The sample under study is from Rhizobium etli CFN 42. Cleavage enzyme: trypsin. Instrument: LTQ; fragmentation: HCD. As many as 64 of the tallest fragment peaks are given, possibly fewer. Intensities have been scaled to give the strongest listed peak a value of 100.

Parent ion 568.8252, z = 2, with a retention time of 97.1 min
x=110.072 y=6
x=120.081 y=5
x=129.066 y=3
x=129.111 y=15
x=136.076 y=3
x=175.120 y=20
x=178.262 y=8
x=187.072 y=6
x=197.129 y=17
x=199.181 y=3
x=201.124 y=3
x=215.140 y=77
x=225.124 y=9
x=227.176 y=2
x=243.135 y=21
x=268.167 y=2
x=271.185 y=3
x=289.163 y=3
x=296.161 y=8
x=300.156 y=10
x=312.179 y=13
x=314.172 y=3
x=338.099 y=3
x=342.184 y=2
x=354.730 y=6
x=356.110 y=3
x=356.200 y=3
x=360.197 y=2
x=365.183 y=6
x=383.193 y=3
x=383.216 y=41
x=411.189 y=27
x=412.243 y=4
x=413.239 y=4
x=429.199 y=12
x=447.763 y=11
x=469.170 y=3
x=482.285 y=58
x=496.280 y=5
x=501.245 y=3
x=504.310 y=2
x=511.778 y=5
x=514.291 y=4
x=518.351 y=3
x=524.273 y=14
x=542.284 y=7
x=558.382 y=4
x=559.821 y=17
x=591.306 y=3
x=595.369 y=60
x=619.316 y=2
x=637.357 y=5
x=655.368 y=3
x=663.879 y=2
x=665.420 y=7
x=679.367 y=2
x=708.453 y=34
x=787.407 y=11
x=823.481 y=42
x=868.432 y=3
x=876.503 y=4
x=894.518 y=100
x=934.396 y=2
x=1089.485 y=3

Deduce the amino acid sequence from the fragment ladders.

The precursor, m/z 568.8252 with charge state 2+, has neutral mass 1135.636 Da.

y ladder, starting at 19.018 for water plus a proton, read from the C-terminus:
y1 175.120: +156.102 = R
y2 312.179: +137.059 = H
y3 383.216: +71.037 = A
y4 482.285: +99.069 = V
y5 595.369: +113.084 = L/I
y6 708.453: +113.084 = L/I
y7 823.481: +115.028 = D
y8 894.518: +71.037 = A
Interval from the last y ion to the full peptide (MH+): 242.13 = a gap that could be E + L/I, or K + N

Starting from a proton (1.007), the b series reads from the N-terminus:
b2 243.135: +242.128 = a gap that could be E + L/I, or K + N
b3 314.172: +71.037 = A
b4 429.199: +115.027 = D
b5 542.284: +113.085 = L/I
b6 655.368: +113.084 = L/I

So far the sequence reads {242.128}ADLLVAHR, with masses in place of the unread parts. L is written for L/I.

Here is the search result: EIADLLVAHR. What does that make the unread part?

- EI: calculated 242.127, observed 242.128
The whole peptide comes to 1135.635 Da, against 1135.636 measured.

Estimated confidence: 0.99
Ion assignments: immonium H at 110.072; y1 at 175.120; internal-AD at 187.072; internal-LL-CO at 199.181; a2 at 215.140; b2-H2O at 225.124; internal-LL at 227.176; b2 at 243.135; b3-H2O at 296.161; internal-IAD at 300.156; y2 at 312.179; b3 at 314.172; y6^2 at 354.730; y3 at 383.216; b4-H2O at 411.189; y7^2 at 412.243; internal-IADL at 413.239; b4 at 429.199; y8^2 at 447.763; y4 at 482.285; y9^2 at 504.310; a5 at 514.291; b5-H2O at 524.273; b5 at 542.284; p-H2O^2 at 559.821; y5 at 595.369; b6-H2O at 637.357; b6 at 655.368; y6 at 708.453; y7 at 823.481; y8-H2O at 876.503; y8 at 894.518